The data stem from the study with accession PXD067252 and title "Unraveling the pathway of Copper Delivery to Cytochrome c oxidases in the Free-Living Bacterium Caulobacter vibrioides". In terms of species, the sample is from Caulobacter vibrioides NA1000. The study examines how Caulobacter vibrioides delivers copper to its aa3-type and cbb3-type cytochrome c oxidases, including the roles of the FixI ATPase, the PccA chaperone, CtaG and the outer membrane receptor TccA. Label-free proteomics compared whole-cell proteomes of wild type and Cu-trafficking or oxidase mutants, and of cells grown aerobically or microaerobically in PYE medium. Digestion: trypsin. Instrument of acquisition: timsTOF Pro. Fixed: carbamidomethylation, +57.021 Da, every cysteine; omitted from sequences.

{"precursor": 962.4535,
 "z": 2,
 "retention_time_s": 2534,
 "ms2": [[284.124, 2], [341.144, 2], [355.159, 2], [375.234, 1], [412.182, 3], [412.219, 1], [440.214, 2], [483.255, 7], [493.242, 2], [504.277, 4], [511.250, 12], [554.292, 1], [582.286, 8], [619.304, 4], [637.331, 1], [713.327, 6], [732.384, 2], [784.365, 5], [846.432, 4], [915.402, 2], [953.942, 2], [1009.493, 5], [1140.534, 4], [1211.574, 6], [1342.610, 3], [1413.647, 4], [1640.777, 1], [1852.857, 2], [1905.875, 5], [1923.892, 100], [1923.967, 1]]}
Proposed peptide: APDAGVAMAMYNLDESIR, probability 99%
PTMs: none; Precursor error: +3.0 ppm; Share of listed intensity explained: 96%; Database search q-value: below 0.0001; Observed mass: 1922.892 Da; Residues the ladder does not order: P2-D3, S16-R18
Ions assigned: 375.23 = y3, 504.28 = y4, 619.30 = y5, 732.38 = y6, 846.43 = y7, 1009.49 = y8, 1140.53 = y9, 1211.57 = y10, 1342.61 = y11, 1413.65 = y12, 1640.78 = y15, 1852.86 = y17, 284.12 = b3, 355.16 = b4, 412.18 = b5, 511.25 = b6, 582.29 = b7, 713.33 = b8, 784.37 = b9, 915.40 = b10, 493.24 = b6-H2O, 483.26 = a6, 554.29 = a7, 953.94 = precursor-NH3++, 1923.89 = precursor, 341.14 = internal-PDAG, 440.21 = internal-PDAGV